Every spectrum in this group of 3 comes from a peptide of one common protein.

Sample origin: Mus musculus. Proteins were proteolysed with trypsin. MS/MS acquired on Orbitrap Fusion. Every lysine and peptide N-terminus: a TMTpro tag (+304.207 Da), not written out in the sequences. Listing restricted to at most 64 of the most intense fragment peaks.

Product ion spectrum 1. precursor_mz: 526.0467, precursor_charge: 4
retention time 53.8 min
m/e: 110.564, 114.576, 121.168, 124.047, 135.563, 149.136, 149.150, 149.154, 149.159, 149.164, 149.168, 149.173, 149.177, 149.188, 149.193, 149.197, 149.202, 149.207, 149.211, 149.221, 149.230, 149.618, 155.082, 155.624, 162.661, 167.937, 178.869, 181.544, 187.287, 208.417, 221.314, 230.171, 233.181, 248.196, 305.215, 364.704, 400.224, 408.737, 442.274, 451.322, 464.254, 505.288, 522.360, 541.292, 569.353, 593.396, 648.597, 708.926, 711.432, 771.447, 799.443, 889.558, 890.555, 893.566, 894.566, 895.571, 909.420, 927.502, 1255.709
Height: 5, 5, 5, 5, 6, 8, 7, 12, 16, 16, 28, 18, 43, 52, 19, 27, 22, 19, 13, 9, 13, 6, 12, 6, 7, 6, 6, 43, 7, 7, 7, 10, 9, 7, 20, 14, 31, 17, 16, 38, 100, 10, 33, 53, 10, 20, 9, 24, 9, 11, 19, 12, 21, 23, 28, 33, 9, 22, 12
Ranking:
1) HTQGAQPGLADQAAK - firm, 99%
Identified fragments: y1 +K = 451.322, y2 +A = 522.360, y3 +A = 593.396, b1 +H = 442.274, b4++ +TQG = 364.704, b5 +A = 799.443, b5++ = 400.224, b6 +Q = 927.502, b6++ = 464.254, b8++ +PG = 541.292, a5 = 771.447, whole tag = 305.215

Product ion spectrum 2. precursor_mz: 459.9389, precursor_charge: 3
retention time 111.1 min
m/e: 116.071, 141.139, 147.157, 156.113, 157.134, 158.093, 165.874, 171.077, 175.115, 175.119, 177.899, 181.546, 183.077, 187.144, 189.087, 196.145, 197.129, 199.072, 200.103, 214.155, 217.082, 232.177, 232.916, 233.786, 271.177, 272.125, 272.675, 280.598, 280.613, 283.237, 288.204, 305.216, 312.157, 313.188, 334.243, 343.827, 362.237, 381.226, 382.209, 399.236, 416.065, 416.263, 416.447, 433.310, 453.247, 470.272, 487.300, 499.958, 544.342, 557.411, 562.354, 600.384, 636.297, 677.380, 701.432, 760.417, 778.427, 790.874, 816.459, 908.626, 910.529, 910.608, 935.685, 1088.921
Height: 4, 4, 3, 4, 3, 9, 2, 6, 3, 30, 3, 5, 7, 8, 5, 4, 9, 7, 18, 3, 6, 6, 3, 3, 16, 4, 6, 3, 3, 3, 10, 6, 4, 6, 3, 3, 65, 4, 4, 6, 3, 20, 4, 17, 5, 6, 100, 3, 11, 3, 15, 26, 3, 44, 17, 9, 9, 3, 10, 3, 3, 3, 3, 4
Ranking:
1) GVTDTLAQIR - firm, 99%
Identified fragments: y1 +R = 175.119, y2 +I = 288.204, y3 +Q = 416.263, y4 +A = 487.300, y5 +L = 600.384, y6 +T = 701.432, y7 +D = 816.459, b1 +G = 362.237, b3 +VT = 562.354, b4 +D = 677.380, b5 +T = 778.427, y1-NH3 = 158.093, y2-NH3 = 271.177, y3-NH3 = 399.236, y4-NH3 = 470.272, b3-H2O = 544.342, b5-H2O = 760.417, a1 = 334.243, a2 = 433.310, internal-TD-CO = 189.087, internal-TD-H2O = 199.072, internal-AQ = 200.103, internal-TD = 217.082, internal-LAQ = 313.188, whole tag = 305.216

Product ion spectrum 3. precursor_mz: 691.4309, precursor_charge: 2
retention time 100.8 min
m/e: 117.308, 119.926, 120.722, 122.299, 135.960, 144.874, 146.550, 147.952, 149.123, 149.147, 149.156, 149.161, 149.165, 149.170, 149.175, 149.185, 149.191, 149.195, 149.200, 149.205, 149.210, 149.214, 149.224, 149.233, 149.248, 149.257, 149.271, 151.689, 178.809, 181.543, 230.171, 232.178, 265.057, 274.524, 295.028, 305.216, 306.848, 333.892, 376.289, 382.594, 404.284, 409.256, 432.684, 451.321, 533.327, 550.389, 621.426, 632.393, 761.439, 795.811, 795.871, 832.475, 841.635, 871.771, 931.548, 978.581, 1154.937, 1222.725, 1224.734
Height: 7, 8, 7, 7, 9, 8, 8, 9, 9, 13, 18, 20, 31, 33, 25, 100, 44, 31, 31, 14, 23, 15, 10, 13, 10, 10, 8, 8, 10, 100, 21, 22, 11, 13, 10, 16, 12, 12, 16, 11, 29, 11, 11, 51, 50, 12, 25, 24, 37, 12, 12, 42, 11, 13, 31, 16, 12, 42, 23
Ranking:
1) VEVEAVK - good, 95%
Identified fragments: y1 +K = 451.321, y2 +V = 550.389, y3 +A = 621.426, y6 +EVE = 978.581, b1 +V = 404.284, b2 +E = 533.327, b3 +V = 632.393, b4 +E = 761.439, b5 +A = 832.475, b6 +V = 931.548, a1 = 376.289, whole tag = 305.216

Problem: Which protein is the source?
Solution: SRC kinase signaling inhibitor 1 (Srcin1, Q9QWI6).

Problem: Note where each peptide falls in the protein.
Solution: HTQGAQPGLADQAAK (189-203), VEVEAVK (860-866), GVTDTLAQIR (884-893).

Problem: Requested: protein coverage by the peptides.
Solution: 3%, that is 32 of 1250 residues.